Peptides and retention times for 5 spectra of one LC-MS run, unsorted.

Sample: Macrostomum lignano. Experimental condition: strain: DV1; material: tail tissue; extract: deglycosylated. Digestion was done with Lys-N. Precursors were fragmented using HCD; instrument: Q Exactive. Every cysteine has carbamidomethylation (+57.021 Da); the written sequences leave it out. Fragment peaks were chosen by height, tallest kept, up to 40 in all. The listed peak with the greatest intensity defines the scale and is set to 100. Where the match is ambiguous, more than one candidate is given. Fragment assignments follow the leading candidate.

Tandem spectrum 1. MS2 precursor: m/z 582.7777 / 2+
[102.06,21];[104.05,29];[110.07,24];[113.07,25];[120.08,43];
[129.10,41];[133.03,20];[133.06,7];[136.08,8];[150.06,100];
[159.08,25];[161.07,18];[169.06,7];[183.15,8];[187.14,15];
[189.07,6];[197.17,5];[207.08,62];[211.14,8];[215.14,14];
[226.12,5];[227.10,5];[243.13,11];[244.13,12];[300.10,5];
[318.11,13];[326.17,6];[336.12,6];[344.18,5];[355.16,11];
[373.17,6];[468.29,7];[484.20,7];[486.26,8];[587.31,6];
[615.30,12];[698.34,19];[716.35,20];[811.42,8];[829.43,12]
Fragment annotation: 150.06 (y1); 207.08 (y2); 104.05 (Imm-M); 102.06 (Imm-E); 716.35 (b6); 698.34 (b6-H2O); 187.14 (TI-CO internal); 215.14 (TI internal); 318.11 (y3-H2O); 244.13 (b2); 615.30 (b5); 829.43 (b7); 355.16 (b3-H2O); 243.13 (EL internal); 486.26 (b4); 811.42 (b7-H2O); 373.17 (b3); 326.17 (LET-H2O internal); 189.07 (y2-H2O); 336.12 (y3); 587.31 (a5); 226.12 (b2-H2O); 344.18 (LET internal); 227.10 (b2-NH3)
ID: KDELETIEGM
Confidence: firm
Recorded at 41.4 min

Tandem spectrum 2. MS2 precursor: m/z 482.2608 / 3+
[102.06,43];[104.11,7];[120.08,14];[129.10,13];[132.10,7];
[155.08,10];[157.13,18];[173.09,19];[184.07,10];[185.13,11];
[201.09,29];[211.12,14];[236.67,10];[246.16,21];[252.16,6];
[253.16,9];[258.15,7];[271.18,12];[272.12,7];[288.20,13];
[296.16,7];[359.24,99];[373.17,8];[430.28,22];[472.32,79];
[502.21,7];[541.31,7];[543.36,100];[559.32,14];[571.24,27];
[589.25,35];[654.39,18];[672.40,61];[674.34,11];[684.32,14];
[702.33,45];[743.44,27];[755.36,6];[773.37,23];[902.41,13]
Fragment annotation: 543.36 (y5); 359.24 (y3); 472.32 (y4); 672.40 (y6); 702.33 (b6); 102.06 (Imm-E); 589.25 (b5); 201.09 (AE internal); 571.24 (b5-H2O); 743.44 (y7); 773.37 (b7); 173.09 (AE-CO internal); 654.39 (y6-H2O); 157.13 (LA-CO internal); 684.32 (b6-H2O); 288.20 (y2); 902.41 (b8); 271.18 (y2-NH3); 674.34 (a6); 185.13 (LA internal); 236.67 (y4++); 373.17 (b3); 132.10 (y1); 258.15 (b2); 272.12 (AEA internal); 502.21 (b4); 755.36 (b7-H2O)
ID: KEDESLAEALARL
Confidence: firm
Recorded at 49.3 min

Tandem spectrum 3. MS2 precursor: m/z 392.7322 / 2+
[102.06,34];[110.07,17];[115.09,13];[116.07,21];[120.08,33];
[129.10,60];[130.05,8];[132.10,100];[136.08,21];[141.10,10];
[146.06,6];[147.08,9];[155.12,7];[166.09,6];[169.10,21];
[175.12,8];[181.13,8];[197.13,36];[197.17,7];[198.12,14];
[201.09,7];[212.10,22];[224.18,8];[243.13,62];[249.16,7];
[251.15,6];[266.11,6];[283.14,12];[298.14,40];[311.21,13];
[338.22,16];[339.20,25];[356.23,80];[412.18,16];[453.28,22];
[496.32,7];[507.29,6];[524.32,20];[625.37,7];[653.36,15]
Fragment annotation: 132.10 (y1); 356.23 (b3); 243.13 (y2-H2O); 298.14 (PAE internal); 102.06 (Imm-E); 339.20 (b3-NH3); 212.10 (NP internal); 453.28 (b4); 169.10 (PA internal); 524.32 (b5); 412.18 (NPAE internal); 338.22 (b3-H2O); 653.36 (b6); 283.14 (NPA internal); 141.10 (PA-CO internal); 224.18 (b2-H2O); 625.37 (a6); 201.09 (AE internal); 496.32 (a5); 507.29 (b5-NH3)
ID: KINPAEL
Confidence: firm
Recorded at 27.9 min

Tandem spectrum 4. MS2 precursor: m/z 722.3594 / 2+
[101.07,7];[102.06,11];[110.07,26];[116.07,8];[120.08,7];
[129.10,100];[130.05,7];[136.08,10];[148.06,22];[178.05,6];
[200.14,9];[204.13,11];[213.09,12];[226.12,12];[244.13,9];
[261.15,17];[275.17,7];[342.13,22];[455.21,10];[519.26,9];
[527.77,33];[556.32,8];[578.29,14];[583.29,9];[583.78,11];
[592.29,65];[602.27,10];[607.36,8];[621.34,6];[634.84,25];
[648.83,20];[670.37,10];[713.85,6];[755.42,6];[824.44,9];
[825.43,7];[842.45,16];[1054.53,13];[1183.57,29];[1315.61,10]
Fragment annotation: 592.29 (b10++); 527.77 (b9++); 1183.57 (b10); 148.06 (y1); 342.13 (PDE internal); 648.83 (b11++); 261.15 (y2); 842.45 (b7); 1054.53 (b9); 213.09 (PD internal); 226.12 (b2-H2O); 583.78 (b10-NH3++); 102.06 (Imm-E); 602.27 (y5); 1315.61 (y11); 455.21 (PDEI internal); 583.29 (b10-H2O++); 244.13 (b2); 824.44 (b7-H2O); 519.26 (b9-NH3++); 130.05 (y1-H2O); 101.07 (Imm-Q); 825.43 (b7-NH3); 713.85 (parent-NH3++); 755.42 (b6)
ID: KDQNRLSPDEIE
Confidence: firm
Recorded at 25.9 min

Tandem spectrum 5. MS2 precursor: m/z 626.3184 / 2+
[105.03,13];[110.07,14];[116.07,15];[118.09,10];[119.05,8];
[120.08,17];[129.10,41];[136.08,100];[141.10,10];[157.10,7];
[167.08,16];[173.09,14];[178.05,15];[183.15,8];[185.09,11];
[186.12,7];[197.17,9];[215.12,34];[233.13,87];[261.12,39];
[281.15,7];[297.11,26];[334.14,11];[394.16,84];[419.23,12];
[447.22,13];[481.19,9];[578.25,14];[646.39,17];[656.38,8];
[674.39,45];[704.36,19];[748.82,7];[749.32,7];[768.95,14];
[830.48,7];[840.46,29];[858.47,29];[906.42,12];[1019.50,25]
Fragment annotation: 136.08 (Imm-Y); 233.13 (PY-CO internal); 394.16 (y3); 674.39 (b6); 261.12 (PY internal); 840.46 (b8-H2O); 858.47 (b8); 297.11 (y2); 646.39 (a6); 120.08 (Imm-F); 167.08 (PS-H2O internal); 578.25 (y5); 447.22 (FEGI internal); 185.09 (PS internal); 334.14 (FEG internal); 481.19 (y4); 656.38 (b6-H2O); 830.48 (a8); 157.10 (PS-CO internal)
ID: KVFEGIPSPYD
Confidence: firm
Recorded at 40.6 min